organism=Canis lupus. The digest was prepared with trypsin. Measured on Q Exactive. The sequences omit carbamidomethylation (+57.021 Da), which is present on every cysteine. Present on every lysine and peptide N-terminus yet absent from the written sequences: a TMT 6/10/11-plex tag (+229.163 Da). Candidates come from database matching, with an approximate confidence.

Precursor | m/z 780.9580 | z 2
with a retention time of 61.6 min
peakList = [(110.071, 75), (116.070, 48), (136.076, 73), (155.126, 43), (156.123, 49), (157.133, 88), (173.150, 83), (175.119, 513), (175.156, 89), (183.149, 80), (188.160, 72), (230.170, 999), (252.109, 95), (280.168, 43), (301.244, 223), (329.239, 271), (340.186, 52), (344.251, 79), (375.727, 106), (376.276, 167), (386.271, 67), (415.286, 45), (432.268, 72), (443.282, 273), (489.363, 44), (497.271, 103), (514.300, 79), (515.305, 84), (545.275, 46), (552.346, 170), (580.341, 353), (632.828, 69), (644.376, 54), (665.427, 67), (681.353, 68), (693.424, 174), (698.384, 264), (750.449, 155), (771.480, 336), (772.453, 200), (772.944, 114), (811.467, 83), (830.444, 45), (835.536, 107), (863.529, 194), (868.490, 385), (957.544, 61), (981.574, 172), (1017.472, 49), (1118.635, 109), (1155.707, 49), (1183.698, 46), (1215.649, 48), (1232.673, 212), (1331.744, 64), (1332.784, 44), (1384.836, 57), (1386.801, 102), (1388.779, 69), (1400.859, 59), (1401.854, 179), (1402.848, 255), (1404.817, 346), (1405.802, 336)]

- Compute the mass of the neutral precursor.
  1559.901 Da [(m/z − 1.00728) × 2].

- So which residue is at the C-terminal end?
  Arginine, i.e. R.

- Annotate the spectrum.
  y1 (175.119), y4 (514.300), y6 (698.384), y7 (811.467), y8 (868.490), y9 (981.574), y10 (1118.635), y11 (1232.673), b1 (329.239), b2 (443.282), b3 (580.341), b4 (693.424), b5 (750.449), b6 (863.529), b6^2+ (432.268), b11 (1386.801), y4-NH3 (497.271), y6-NH3 (681.353), y11-NH3 (1215.649), b8-H2O^2+ (515.305), a1 (301.244), a2 (415.286), a3 (552.346), a4 (665.427), a6 (835.536), int(NH) (252.109), int(PIE) (340.186), imm. H (110.071), intact tag (230.170)

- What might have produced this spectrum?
  * VNHIGLPSPIER [confident, 99%]

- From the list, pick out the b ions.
  b1, b2, b3, b4, b5, b6 and b11.

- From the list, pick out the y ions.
  y1, y4, y6, y7, y8, y9, y10 and y11.

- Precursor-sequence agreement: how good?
  Error +1.8 ppm vs. calculated m/z 780.9566.